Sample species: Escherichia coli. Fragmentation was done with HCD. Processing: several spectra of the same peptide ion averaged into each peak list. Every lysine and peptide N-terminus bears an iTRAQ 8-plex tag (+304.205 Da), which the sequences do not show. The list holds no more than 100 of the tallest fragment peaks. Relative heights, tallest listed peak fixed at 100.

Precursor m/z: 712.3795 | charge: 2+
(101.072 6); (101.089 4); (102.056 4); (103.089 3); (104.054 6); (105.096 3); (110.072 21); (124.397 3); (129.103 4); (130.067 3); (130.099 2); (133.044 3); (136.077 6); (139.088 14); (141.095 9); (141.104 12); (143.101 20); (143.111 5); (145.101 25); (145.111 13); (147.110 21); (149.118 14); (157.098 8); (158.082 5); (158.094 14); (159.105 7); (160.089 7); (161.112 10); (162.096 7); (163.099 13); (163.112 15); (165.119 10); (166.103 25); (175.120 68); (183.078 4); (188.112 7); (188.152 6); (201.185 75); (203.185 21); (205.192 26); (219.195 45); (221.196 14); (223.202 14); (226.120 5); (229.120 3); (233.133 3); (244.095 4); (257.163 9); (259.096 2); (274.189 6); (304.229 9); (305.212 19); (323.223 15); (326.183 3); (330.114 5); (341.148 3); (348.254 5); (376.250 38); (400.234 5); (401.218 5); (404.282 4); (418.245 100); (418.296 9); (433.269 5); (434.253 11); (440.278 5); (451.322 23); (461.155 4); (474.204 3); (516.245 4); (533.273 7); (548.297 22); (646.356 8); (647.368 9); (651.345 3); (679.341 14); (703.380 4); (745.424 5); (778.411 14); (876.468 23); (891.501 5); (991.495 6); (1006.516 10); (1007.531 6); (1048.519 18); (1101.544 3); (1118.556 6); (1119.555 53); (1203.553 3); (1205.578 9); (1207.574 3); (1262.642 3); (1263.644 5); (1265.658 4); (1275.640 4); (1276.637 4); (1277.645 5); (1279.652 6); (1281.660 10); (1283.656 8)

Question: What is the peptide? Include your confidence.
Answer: AGDMVIDGSVR
Confidence in the match: 0.99

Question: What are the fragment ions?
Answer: {"imm. M": 104.054, "y1-NH3": 158.094, "y1": 175.120, "y2-NH3": 257.163, "y2": 274.189, "cleaved tag": 305.212, "a1": 348.254, "b1": 376.250, "y4-H2O": 400.234, "y4-NH3": 401.218, "y4": 418.245, "b2": 433.269, "y5-NH3": 516.245, "y5": 533.273, "b3": 548.297, "y6": 646.356, "a4": 651.345, "b4": 679.341, "prec-H2O++": 703.380, "y7": 745.424, "b5": 778.411, "y8": 876.468, "b6": 891.501, "y9": 991.495, "b7": 1006.516, "b7 isotope": 1007.531, "y10": 1048.519}

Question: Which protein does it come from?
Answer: ATP synthase subunit delta (atpH, P0ABA4), residues 155 to 165.

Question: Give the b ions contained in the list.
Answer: b1, b2, b3, b4, b5, b6 and b7.

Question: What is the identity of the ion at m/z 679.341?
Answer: The peak at m/z 679.341 comes from b4, that is, the first 4 residues (AGDM), charge 1+.

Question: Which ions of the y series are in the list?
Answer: y1, y2, y4, y5, y6, y7, y8, y9 and y10.